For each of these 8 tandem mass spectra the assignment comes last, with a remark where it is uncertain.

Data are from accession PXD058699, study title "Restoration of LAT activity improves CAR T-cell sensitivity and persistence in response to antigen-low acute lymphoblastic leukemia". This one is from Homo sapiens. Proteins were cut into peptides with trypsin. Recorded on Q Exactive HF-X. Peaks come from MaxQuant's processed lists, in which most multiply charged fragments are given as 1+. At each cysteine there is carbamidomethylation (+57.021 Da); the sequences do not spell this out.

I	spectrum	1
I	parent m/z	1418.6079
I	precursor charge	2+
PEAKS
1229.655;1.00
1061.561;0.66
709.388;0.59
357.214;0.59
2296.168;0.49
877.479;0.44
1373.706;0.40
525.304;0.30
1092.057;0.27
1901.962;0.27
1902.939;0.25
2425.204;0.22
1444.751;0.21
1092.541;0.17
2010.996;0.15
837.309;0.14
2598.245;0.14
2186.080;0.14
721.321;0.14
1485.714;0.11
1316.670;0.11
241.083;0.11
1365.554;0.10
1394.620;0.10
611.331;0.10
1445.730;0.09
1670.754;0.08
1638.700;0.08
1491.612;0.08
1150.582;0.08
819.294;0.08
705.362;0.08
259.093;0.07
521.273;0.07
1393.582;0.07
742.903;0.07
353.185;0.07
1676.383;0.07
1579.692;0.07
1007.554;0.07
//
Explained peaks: 357.21 y4; 525.30 y6; 709.39 y8; 877.48 y10; 1061.56 y12; 1229.66 y14; 1373.71 y16; 1444.75 y17; 837.31 b8-98; 353.19 internal-SPAP; 521.27 internal-PAPSPA
Potential peptides:
1. STS[Phospho]PSDS[Phospho]LPCSLAGSPAPSPAPSPAPAGL, outside chance
2. S[Phospho]TSPSDS[Phospho]LPCSLAGSPAPSPAPSPAPAGL, outside chance
3. S[Phospho]TS[Phospho]PSDSLPCSLAGSPAPSPAPSPAPAGL, outside chance
4. STSPS[Phospho]DS[Phospho]LPCSLAGSPAPSPAPSPAPAGL, outside chance
The site of the modification is ambiguous.

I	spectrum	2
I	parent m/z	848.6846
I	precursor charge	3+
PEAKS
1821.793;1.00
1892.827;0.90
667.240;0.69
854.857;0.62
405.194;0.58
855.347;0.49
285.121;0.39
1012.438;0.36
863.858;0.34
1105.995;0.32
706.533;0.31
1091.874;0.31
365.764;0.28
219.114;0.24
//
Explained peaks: 285.12 y2; 219.11 b2; 405.19 b3; 855.35 y8-98; 863.86 y16-98^2+
Potential peptides:
1. AFWMAIGGDRDEIEGLSS[Phospho]DEEH, outside chance
2. AFWMAIGGDRDEIEGLS[Phospho]SDEEH, outside chance
The site of the modification is ambiguous.

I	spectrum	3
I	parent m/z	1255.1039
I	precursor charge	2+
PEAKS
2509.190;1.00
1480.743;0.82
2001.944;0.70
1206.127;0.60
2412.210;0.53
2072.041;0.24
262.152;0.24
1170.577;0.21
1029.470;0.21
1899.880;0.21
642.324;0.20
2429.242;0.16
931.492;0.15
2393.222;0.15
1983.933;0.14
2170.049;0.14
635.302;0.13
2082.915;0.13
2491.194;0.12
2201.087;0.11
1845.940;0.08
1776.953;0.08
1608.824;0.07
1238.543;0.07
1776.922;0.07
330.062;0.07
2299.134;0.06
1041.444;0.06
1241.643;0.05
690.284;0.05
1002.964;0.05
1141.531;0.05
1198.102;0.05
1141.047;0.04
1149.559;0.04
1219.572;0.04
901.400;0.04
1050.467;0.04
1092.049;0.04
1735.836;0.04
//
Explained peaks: 262.15 y2; 642.32 y6; 1170.58 y12; 1480.74 y15; 1608.82 y16; 1776.92 y18; 2170.05 y21; 1029.47 b9; 1845.94 y19-98; 2072.04 y21-98; 2201.09 y22-98; 1141.53 y22-17^2+; 1149.56 y23-98^2+; 635.30 b6-98; 931.49 b9-98; 1241.64 b12-98; 1206.13 p-98^2+; 2509.19 p; 690.28 internal-PES[Phospho]PAK
Potential peptides:
1. IPEPES[Phospho]PAKPNVPTASTAPPADSR, probable

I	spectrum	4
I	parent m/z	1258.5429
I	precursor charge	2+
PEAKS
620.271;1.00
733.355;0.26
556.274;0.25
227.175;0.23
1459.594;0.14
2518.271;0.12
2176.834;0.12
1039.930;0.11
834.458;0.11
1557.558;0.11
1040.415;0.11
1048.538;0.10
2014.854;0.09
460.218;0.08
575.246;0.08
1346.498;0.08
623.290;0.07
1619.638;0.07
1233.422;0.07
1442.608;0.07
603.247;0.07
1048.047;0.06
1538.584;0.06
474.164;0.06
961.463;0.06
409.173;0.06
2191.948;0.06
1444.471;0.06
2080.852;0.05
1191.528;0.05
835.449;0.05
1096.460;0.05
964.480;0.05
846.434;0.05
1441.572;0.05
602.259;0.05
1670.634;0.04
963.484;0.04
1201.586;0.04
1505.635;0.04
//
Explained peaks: 409.17 y3; 620.27 y5; 733.36 y6; 846.43 y7; 961.46 y8; 1191.53 y10; 2176.83 y18; 227.18 b2; 1670.63 b14; 556.27 y5-64; 602.26 y5-18; 603.25 y5-17; 1619.64 y14-98; 1039.93 y18-98^2+; 2191.95 y19-98; 1096.46 y19-98^2+; 1538.58 b13-17; 460.22 internal-PSFQ; 474.16 internal-PNM[Oxidation]D; 575.25 internal-PSFQD
Potential peptides:
1. ILLPSFQDS[Phospho]EDDDDILPNM[Oxidation]DK, favoured
2. ILLPS[Phospho]FQDSEDDDDILPNM[Oxidation]DK, outside chance
The site of the modification is ambiguous.

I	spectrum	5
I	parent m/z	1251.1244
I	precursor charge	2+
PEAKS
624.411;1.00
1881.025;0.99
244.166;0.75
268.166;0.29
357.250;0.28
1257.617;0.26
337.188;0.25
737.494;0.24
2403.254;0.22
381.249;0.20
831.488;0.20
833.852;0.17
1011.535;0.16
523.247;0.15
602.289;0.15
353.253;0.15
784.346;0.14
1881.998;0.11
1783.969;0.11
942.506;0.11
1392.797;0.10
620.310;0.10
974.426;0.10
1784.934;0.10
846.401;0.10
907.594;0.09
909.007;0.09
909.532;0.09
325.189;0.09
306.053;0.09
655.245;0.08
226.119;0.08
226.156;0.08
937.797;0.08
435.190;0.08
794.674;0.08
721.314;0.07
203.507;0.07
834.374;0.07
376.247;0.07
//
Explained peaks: 244.17 y2; 357.25 y3; 624.41 y6; 737.49 y7; 907.59 y9; 1783.97 y16; 1881.03 y17; 226.16 y2-18; 523.25 b6-98; 620.31 b7-98; 268.17 internal-PVA; 325.19 internal-GPVA; 381.25 internal-AVLP
Potential peptides:
1. EGPVAS[Phospho]PPFM[Oxidation]DLEQAVLPAVIPK, probable

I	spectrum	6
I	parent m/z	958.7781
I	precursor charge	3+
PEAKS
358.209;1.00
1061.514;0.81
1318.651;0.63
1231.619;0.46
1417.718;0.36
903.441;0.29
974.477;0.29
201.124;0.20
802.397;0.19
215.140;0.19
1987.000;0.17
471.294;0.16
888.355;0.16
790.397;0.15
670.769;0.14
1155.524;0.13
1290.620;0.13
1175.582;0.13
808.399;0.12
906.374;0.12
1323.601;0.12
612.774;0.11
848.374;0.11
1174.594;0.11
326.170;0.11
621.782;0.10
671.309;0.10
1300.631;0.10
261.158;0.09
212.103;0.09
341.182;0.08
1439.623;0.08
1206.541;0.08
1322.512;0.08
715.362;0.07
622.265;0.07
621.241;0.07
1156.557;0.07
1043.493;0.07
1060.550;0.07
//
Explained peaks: 261.16 y2; 358.21 y3; 471.29 y4; 715.36 y6; 802.40 y7; 903.44 y8; 974.48 y9; 1061.51 y10; 1174.59 y11; 1231.62 y12; 1318.65 y13; 1417.72 y14; 1323.60 y25^2+; 341.18 y3-17; 1043.49 y10-18; 1300.63 y13-18; 621.24 b5-18; 906.37 b8-98; 670.77 b12-18^2+; 201.12 a2; 212.10 internal-PN; 326.17 internal-DIP
Potential peptides:
1. EVS[Phospho]SRPST[Phospho]PGLSVVSGISATSEDIPNK, outside chance
2. EVSS[Phospho]RPST[Phospho]PGLSVVSGISATSEDIPNK, outside chance
3. EVS[Phospho]S[Phospho]RPSTPGLSVVSGISATSEDIPNK, outside chance
4. EVS[Phospho]SRPS[Phospho]TPGLSVVSGISATSEDIPNK, outside chance
The site of the modification is ambiguous.

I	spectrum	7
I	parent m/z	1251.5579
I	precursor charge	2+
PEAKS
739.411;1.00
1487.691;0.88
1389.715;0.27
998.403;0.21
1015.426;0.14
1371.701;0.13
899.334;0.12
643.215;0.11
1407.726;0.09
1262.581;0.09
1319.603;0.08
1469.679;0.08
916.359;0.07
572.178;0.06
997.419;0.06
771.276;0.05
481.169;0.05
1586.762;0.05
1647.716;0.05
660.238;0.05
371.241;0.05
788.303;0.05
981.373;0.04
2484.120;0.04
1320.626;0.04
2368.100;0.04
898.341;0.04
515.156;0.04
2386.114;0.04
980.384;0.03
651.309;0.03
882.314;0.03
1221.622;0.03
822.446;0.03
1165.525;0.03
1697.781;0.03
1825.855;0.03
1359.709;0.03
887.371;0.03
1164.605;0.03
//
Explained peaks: 371.24 y3; 739.41 y7; 1165.53 y11; 1262.58 y12; 1319.60 y13; 1487.69 y15; 1586.76 y16; 660.24 b6; 788.30 b7; 916.36 b8; 1015.43 b9; 822.45 y8-98; 1164.61 y12-98; 1221.62 y13-98; 1389.72 y15-98; 1469.68 y15-18; 1697.78 y17-17; 1825.86 y18-17; 515.16 b4-17; 572.18 b5-17; 643.22 b6-17; 771.28 b7-17; 898.34 b8-18; 899.33 b8-17; 997.42 b9-18; 998.40 b9-17
Potential peptides:
1. QENCGAQQVPAGPGTST[Phospho]PPSSPVR, favoured
2. QENCGAQQVPAGPGTS[Phospho]TPPSSPVR, outside chance
The site of the modification is ambiguous.

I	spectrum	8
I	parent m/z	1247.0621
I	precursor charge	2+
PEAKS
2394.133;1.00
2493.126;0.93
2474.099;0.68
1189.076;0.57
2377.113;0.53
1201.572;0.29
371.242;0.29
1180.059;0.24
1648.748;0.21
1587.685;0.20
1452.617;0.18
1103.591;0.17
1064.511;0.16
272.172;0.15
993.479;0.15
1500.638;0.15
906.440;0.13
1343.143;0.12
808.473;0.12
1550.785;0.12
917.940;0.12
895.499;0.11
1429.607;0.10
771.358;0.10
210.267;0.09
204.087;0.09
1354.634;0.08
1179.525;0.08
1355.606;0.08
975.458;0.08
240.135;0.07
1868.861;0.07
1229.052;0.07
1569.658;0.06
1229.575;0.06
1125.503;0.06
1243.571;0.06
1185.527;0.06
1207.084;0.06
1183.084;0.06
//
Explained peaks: 371.24 y3; 906.44 y8; 993.48 y9; 1064.51 y10; 1201.57 y11; 1648.75 y16; 917.94 y18^2+; 975.46 y19^2+; 1429.61 b14; 1500.64 b15; 1587.69 b16; 1868.86 b19; 808.47 y8-98; 895.50 y9-98; 1103.59 y11-98; 1550.79 y16-98; 1569.66 b16-18; 2493.13 p
Potential peptides:
1. EDALDDSVSSSSVHASPLASS[Phospho]PVR, favoured
2. EDALDDSVSSSSVHASPLAS[Phospho]SPVR, outside chance
The site of the modification is ambiguous.